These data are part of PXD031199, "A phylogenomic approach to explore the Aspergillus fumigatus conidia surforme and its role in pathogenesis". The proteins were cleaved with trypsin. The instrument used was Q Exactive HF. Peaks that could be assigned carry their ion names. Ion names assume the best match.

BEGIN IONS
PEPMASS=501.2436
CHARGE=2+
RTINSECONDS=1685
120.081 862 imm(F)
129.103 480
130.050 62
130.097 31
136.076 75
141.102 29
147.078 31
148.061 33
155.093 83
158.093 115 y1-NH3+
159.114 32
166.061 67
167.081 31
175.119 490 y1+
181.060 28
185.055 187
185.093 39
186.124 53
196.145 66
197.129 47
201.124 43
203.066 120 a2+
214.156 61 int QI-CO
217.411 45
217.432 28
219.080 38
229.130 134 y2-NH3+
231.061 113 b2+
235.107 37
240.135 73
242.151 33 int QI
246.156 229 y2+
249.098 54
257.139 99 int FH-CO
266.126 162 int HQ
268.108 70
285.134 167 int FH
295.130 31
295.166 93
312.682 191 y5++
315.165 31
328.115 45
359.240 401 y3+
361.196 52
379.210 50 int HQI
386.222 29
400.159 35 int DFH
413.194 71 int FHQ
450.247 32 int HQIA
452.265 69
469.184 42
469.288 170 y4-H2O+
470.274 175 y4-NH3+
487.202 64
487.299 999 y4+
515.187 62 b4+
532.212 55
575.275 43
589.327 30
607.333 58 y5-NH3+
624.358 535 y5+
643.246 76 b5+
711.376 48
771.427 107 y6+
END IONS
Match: DDFHQIAR
Estimated confidence: high, 99%
Alternative assignments: none close
Modified residues: none
Calculated mass: 1000.4726 Da
Error: +0.0 ppm
Intensity explained: 70%
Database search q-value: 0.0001
Order taken from the database: none